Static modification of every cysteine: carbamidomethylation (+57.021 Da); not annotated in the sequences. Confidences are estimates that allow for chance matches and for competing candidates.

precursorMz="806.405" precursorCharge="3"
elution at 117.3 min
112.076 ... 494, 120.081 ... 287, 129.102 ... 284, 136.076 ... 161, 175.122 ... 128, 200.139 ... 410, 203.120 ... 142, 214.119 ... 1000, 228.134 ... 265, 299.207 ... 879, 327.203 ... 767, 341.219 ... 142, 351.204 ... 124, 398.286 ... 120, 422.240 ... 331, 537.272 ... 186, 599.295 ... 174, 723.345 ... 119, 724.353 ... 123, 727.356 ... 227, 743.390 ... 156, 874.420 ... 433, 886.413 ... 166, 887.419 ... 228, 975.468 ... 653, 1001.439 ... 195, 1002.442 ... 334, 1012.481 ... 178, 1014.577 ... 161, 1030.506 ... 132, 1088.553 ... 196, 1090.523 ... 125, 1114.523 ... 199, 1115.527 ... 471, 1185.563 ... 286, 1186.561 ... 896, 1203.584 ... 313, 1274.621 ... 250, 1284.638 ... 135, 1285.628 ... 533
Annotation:
y1+ +R: 175.12
y4+ +NYF: 599.30
y5+ +Q: 727.36
y6+ +F: 874.42
y7+ +T: 975.47
y8+ +I: 1088.55
y9+ +D: 1203.58
y10+ +A: 1274.62
b9+: 1030.51
y9-H2O+: 1185.56
y9-NH3+: 1186.56
imm(F): 120.08
imm(Y): 136.08
Call: VDIKEESQTLADITFQNYFR
Estimated confidence: highly likely
Calculated mass: 2416.1911 Da | Intensity explained: 33% | Bond coverage: 9 of 19 | From protein: Protein translocase subunit SecA (secA, A0AAI8MM41) | Protein positions: 347-366 | Order taken from the database: V1-T9, N17-F19

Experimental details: The sample was prepared from Helicobacter cinaedi CCUG 18818 = ATCC BAA-847. The proteins underwent trypsin digestion. Instrument for these spectra: Q Exactive HF.